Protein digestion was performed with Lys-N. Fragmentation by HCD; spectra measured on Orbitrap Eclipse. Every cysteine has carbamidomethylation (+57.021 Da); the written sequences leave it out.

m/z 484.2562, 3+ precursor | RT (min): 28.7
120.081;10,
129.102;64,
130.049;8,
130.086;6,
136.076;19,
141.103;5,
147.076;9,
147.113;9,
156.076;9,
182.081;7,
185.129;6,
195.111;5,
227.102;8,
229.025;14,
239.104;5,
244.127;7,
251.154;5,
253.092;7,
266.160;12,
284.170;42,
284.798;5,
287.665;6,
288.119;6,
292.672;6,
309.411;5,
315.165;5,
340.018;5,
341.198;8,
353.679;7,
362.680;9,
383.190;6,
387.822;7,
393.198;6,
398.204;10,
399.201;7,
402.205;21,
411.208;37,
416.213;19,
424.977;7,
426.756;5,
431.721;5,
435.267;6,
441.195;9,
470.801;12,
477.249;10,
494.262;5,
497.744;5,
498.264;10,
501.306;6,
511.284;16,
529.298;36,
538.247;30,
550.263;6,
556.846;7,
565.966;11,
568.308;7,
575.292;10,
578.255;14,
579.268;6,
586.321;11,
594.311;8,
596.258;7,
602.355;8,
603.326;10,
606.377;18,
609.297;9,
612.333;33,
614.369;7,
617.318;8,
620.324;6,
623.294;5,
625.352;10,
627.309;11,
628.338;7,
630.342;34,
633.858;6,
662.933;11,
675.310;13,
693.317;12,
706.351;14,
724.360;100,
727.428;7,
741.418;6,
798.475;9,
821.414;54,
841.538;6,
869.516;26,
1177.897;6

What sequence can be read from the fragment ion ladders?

The precursor, m/z 484.2562 with charge state 3+, has neutral mass 1449.747 Da.

y-ion ladder, read starting at the C-terminus, from H2O plus a proton (19.018):
y1 147.113: +128.095 = K
y2 284.170: +137.057 = H
y3 399.201: +115.031 = D
y4 498.264: +99.063 = V
y5 627.309: +129.045 = E
y6 724.360: +97.051 = P
y7 821.414: +97.054 = P
Gap between the last y ion and the whole peptide (MH+): 629.34 = residues left unassigned

b series, read from the N-terminus, beginning at a proton (1.007):
b 315.165: +314.158 = a gap (could be K + W, or Q + W, in either order)
b 416.213: +101.048 = T
b 529.298: +113.085 = L/I
b 630.342: +101.044 = T

These singly charged ions give only part of the sequence: [314.158 Da]TLTPPEVDHK. Leu and Ile weigh the same, so both are written L.

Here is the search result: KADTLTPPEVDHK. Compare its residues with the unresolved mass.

KAD accounts for the 314.158 gap (calc. 314.159).
Total: 1449.746 Da calculated, 1449.747 Da from the precursor.

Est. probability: 99%
Fragment annotation:
129.10 → y1-H2O
130.09 → y1-NH3
147.11 → y1
195.11 → internal-PP
227.10 → internal-PE
253.09 → internal-DH
266.16 → y2-H2O
284.17 → y2
288.12 → internal-ADT
315.17 → b3
353.68 → y6-H2O++
362.68 → y6++
398.20 → b4-H2O
399.20 → y3
402.21 → y7-H2O++
411.21 → y7++
416.21 → b4
441.20 → internal-PEVD
477.25 → b9++
498.26 → y4
511.28 → b5-H2O
529.30 → b5
538.25 → internal-PPEVD
575.29 → b11-H2O++
578.26 → internal-PEVDH
609.30 → y5-H2O
612.33 → b6-H2O
627.31 → y5
630.34 → b6
675.31 → internal-PPEVDH
706.35 → y6-H2O
724.36 → y6
821.41 → y7